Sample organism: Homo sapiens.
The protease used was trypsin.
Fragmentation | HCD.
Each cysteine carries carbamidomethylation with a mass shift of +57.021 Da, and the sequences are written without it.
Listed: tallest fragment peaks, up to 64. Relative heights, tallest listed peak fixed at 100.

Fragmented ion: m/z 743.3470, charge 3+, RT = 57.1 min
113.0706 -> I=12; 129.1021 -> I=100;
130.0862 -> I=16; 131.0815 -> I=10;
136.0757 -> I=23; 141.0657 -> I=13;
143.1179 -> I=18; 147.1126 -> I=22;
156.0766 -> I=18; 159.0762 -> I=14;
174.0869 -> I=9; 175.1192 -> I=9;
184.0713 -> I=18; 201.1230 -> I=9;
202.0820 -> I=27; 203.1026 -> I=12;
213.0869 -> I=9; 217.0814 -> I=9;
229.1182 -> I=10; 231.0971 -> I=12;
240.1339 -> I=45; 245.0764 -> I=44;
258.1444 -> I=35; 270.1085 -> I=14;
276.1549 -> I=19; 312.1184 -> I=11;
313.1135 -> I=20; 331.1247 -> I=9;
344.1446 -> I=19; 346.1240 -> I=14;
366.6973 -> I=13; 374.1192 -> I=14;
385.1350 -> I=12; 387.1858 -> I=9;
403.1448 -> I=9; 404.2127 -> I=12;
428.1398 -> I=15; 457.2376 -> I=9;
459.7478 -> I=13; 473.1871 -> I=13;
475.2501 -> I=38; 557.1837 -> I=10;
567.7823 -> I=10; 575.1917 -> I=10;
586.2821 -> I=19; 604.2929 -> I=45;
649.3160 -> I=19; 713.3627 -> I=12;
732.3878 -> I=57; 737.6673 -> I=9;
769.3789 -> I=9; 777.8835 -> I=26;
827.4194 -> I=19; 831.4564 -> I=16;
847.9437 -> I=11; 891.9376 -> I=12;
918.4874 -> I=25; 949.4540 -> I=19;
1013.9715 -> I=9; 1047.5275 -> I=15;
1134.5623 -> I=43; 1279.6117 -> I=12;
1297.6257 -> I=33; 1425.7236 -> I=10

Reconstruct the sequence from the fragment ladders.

Precursor record: m/z 743.3470 | charge 3+ | neutral mass 2227.019 Da.

y series, read from the C-terminus, beginning at water plus a proton (19.018):
y1 147.1126: +128.0948 = K
y2 276.1549: +129.0423 = E
y3 404.2127: +128.0578 = Q
y4 475.2501: +71.0374 = A
y5 604.2929: +129.0428 = E
y6 732.3878: +128.0949 = K
y7 831.4564: +99.0686 = V
y8 918.4874: +87.0310 = S
y9 1047.5275: +129.0401 = E
y10 1134.5623: +87.0348 = S
y11 1297.6257: +163.0634 = Y
y12 1425.7236: +128.0979 = K
From the end of the y ladder to the whole peptide (MH+): 802.30 = an unassigned stretch

The b ladder begins at 1.007 (a proton) and is read from the N-terminus:
b2 202.0820: +201.0747 = possibly N + S (order not shown)
b3 331.1247: +129.0427 = E
b5 575.1917: +244.0670 = possibly D + E (order not shown)

Between the cleavages of b 575.1917 and y 1425.7236, by the precursor mass: 228.12 = possibly D + L/I, or E + V (order not shown)

What the steps support is <gap 201.0747>E<gap 244.0670><gap 228.12>KYSESVKEAQEK; they leave the rest open.

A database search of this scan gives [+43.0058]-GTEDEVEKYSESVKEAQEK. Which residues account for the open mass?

201.0747: [+43.0058]-GT, 201.075 by calculation
244.0670: DE, 244.070 by calculation
228.12: VE, 228.111 by calculation
The whole peptide comes to 2227.013 Da, against 2227.019 measured.

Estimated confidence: firm, 99%
Fragment matches: y1-H2O at 129.1021; y6 at 732.3878; y5 at 604.2929; int. ED at 245.0764; y10 at 1134.5623; y4 at 475.2501; y2-H2O at 258.1444; y11 at 1297.6257; b2 at 202.0820; y13 2+ at 777.8835; y8 at 918.4874; immonium Y at 136.0757; y1 at 147.1126; b3-H2O at 313.1135; y2 at 276.1549; y14 2+ at 827.4194; y11 2+ at 649.3160; y5-H2O at 586.2821; int. DEV at 344.1446; y16 2+ at 949.4540; b2-H2O at 184.0713; y1-NH3 at 130.0862; y7 at 831.4564; y9 at 1047.5275; b4-H2O at 428.1398; int. EDE at 374.1192; int. TED at 346.1240; int. EDEV at 473.1871; y6 2+ at 366.6973; y8 2+ at 459.7478; int. TE-CO at 203.1026; y3 at 404.2127; y12 2+ at 713.3627; int. TE at 231.0971; y15 2+ at 891.9376; y11-H2O at 1279.6117; int. EV at 229.1182; b5 at 575.1917; y12 at 1425.7236; b5-H2O at 557.1837; y10 2+ at 567.7823; int. EV-CO at 201.1230; int. SE at 217.0814; y4-H2O at 457.2376; a2 at 174.0869; int. TE-H2O at 213.0869; prec-NH3 3+ at 737.6673; y3-NH3 at 387.1858; y17 2+ at 1013.9715; b3 at 331.1247; y13-NH3 2+ at 769.3789